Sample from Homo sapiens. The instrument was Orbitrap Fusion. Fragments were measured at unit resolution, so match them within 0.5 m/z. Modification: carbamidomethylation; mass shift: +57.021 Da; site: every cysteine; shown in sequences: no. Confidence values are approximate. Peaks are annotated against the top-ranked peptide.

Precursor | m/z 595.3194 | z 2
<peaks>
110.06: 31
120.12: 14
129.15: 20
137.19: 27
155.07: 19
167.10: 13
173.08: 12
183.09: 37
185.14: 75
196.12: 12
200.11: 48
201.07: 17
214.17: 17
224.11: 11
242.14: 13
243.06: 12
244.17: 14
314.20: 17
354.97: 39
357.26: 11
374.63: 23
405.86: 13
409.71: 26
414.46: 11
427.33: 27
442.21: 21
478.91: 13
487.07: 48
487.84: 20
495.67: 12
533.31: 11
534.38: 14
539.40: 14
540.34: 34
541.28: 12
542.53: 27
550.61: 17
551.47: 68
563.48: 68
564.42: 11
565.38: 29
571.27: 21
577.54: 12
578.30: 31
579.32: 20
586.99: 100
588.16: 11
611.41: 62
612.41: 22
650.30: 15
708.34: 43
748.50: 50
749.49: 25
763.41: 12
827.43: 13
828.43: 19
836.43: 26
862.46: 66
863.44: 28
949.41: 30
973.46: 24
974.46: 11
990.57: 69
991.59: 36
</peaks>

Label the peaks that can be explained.
110.06 = imm H, 167.10 = y1-H2O, 183.09 = b2-NH3, 185.14 = y1, 200.11 = b2, 314.20 = y2, 427.33 = y3, 442.21 = b4, 540.34 = y4, 541.28 = y4 M+1, 611.41 = y5, 612.41 = y5 M+1, 650.30 = b6, 748.50 = y6, 749.49 = y6 M+1, 763.41 = b7, 862.46 = y7, 863.44 = y7 M+1, 990.57 = y8, 991.59 = y8 M+1

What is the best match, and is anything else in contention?
1. AQQNHALLER[+10.0083], 99%

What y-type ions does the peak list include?
y1, y2, y3, y4, y5, y6, y7 and y8.

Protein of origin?
DNA-directed RNA polymerase III subunit RPC5 (POLR3E, Q9NVU0), residues 468 to 477.